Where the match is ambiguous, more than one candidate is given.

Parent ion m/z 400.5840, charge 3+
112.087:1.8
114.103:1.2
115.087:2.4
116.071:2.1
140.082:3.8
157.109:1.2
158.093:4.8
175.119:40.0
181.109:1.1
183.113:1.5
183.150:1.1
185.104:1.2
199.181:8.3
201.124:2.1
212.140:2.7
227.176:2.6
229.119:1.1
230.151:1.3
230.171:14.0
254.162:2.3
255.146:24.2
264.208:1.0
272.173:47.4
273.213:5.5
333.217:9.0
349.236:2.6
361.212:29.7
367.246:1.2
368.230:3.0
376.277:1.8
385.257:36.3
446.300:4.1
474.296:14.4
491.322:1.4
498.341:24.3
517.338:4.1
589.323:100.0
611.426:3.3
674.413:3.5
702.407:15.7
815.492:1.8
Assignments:
m/z 175.119: y1 +R
m/z 272.173: y2 +P
m/z 385.257: y3 +I
m/z 498.341: y4 +I
m/z 611.426: y5 +L
m/z 361.212: b1 +(tmt)-M
m/z 474.296: b2 +I
m/z 589.323: b3 +D
m/z 702.407: b4 +L
m/z 815.492: b5 +I
m/z 157.109: y1-18
m/z 158.093: y1-17
m/z 254.162: y2-18
m/z 255.146: y2-17
m/z 367.246: y3-18
m/z 368.230: y3-17
m/z 333.217: a1
m/z 446.300: a2
m/z 674.413: a4
m/z 199.181: int LI-28
m/z 201.124: int ID-28
m/z 227.176: int LI
m/z 229.119: int ID
m/z 112.087: imm(R-17)
m/z 230.171: cleaved tag
Candidate: (tmt)-MIDLIIPR
Reliability: near certain, 99%
Mods: a TMT 6/10/11-plex tag on the N-terminus
Theoretical neutral mass: 1198.7311 Da
Intensity explained: 92%
Bond coverage: 7 of 7
Observed mass: 1198.730 Da
Order not fixed by the main ion series: none

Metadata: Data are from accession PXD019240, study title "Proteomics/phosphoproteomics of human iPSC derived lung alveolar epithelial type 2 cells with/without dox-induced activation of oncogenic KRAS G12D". Biological source: Homo sapiens. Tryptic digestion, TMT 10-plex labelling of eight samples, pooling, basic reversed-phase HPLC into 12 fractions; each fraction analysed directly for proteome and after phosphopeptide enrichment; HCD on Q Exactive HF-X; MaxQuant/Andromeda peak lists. Conditions of this sample: strain: iPSC line with NKX2-1 GFP and SFTPC tdTomato reporters; material: iPSC-derived alveolar epithelial type 2 cells; genotype: doxycycline-inducible KRAS G12D in AAVS1; extract: whole proteome; tmt mix: doxycycline vs vehicle. The protease here was trypsin. Spectra were acquired on Q Exactive HF-X. The software merged each recognised isotope cluster into one peak at charge 1.